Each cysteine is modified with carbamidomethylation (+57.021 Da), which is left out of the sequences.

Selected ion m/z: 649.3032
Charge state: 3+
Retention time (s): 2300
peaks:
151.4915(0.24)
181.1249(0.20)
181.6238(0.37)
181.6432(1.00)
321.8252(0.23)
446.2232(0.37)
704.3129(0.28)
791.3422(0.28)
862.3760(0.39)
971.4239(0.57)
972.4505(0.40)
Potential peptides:
  AALNHFAMDIASEEPSDK [90%]
PTMs: none
Formula: C83H128N22O30S
Error: -0.5 ppm
Matched intensity: 44%
Organism: Saccharomyces cerevisiae
Matched peaks:
- y4, 446.2232
- y6, 704.3129
- y7, 791.3422
- y8, 862.3760
- b9, 971.4239

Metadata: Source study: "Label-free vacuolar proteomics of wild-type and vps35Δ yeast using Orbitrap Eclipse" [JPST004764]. The sample was taken from Saccharomyces cerevisiae. The study asks which proteins, especially retromer cargoes, accumulate in the vacuole when the retromer subunit Vps35 is missing. Vacuoles were isolated from wild-type and vps35 deletion budding yeast grown to stationary phase and compared by label-free proteomics. Sample conditions: strain: BY4741; material: isolated vacuoles; genotype: vps35 deletion; time: stationary phase. The proteins underwent trypsin digestion. Mass spectrometer Orbitrap Eclipse, fragmentation HCD.